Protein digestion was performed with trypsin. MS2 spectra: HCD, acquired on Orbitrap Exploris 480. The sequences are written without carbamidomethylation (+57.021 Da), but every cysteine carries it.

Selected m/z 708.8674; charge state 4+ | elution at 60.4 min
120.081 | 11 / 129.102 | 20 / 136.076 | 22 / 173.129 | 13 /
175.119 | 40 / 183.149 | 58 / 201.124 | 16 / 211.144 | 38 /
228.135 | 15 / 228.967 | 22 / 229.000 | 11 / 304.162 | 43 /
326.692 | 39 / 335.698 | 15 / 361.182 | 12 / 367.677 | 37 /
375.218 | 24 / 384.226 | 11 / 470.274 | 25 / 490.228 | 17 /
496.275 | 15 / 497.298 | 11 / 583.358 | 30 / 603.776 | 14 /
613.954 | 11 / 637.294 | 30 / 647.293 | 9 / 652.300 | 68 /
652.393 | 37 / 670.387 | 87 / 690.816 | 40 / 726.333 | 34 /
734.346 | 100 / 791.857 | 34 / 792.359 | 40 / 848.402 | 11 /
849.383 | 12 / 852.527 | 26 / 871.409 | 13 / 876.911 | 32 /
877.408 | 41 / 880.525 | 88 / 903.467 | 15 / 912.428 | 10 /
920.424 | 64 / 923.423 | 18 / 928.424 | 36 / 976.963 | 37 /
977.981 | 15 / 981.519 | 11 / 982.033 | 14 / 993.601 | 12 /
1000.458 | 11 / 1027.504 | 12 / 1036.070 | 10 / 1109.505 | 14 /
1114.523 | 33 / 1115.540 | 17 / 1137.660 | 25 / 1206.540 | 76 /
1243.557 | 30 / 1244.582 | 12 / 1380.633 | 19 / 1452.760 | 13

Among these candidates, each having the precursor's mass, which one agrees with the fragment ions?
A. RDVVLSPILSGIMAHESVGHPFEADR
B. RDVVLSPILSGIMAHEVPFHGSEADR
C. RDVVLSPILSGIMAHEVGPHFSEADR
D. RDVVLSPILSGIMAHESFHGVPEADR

A fits best.

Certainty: very high, 99%
Ion assignments:
120.081 → imm F
173.129 → internal-LS-CO
175.119 → y1
183.149 → internal-PI-CO
201.124 → internal-LS
211.144 → internal-PI
326.692 → b6-H2O^2
335.698 → b6^2
361.182 → y3
367.677 → y6^2
375.218 → b7-H2O^2
384.226 → b7^2
470.274 → b4
490.228 → y4
583.358 → b5
613.954 → y17^3
637.294 → y5
670.387 → b6
690.816 → y12^2
726.333 → y13^2
734.346 → y6
791.857 → y14^2
792.359 → y14^2 isotope
848.402 → y15^2
852.527 → a8
871.409 → y7
876.911 → y16^2
877.408 → y16^2 isotope
880.525 → b8
903.467 → b17^2
920.424 → y17^2
928.424 → y8
976.963 → y18^2
981.519 → b19^2
993.601 → b9
1027.504 → y9
1114.523 → y10
1137.660 → b11
1243.557 → y11
1380.633 → y12